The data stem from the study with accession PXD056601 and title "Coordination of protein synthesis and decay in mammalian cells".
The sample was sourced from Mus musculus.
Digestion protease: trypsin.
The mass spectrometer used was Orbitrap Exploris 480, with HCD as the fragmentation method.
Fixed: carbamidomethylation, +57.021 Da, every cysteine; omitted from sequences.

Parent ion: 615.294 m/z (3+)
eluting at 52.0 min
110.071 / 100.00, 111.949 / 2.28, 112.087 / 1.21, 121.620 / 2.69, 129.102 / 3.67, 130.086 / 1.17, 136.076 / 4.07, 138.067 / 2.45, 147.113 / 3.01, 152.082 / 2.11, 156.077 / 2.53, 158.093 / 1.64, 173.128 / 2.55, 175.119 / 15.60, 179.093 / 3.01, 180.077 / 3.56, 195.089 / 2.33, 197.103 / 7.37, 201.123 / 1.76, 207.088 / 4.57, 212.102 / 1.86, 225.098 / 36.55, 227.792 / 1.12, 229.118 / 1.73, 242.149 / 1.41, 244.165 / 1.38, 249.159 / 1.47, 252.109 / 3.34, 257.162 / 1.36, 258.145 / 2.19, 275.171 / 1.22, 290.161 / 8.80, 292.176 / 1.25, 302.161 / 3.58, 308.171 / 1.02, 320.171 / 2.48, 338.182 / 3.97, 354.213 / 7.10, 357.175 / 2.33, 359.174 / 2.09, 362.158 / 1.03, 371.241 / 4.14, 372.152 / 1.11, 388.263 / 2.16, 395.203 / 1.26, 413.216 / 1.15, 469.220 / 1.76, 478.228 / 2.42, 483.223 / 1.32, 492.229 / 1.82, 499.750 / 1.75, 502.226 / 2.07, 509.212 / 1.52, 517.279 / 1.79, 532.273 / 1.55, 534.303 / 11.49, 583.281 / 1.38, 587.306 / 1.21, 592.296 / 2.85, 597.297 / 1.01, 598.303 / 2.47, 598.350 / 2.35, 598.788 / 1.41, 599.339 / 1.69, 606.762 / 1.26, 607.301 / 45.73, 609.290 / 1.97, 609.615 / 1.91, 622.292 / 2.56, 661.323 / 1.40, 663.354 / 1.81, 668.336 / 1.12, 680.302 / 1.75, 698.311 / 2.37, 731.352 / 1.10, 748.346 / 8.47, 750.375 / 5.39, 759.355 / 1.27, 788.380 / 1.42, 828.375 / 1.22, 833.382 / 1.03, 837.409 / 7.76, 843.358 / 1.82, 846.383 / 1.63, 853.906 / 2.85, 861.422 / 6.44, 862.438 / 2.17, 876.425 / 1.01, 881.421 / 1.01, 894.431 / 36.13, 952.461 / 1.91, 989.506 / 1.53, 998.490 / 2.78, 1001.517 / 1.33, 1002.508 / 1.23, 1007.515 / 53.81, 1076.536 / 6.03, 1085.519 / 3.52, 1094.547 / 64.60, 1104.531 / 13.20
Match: HNQELHSHLSEEIDR - 99%
Modifications: none
Elemental formula: C76H118N26O28
Backbone bonds with an ion: 11 of 14
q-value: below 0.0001
From protein: TRIO and F-actin-binding protein (Triobp, Q99KW3)
Taxon: Mus musculus
Residues the ladder does not order: Q3-E4, E12-D14
Annotated peaks:
- imm H, 110.07
- imm R-NH3, 112.09
- y1-NH3, 158.09
- y1, 175.12
- b2, 252.11
- internal LHS-H2O, 320.17
- internal LHS, 338.18
- b3-H2O, 362.16
- internal NQE, 372.15
- b8-H2O²⁺, 483.22
- b8²⁺, 492.23
- y8²⁺, 499.75
- b4, 509.21
- y4, 532.27
- b10-H2O²⁺, 583.28
- precursor-H2O³⁺, 609.29
- precursor-NH3³⁺, 609.62
- b5, 622.29
- y5, 661.32
- y11²⁺, 668.34
- y6, 748.35
- b6, 759.36
- y13-NH3²⁺, 788.38
- b7-H2O, 828.38
- b7, 846.38
- y14²⁺, 853.91
- y7, 861.42
- y8, 998.49
- y9, 1085.52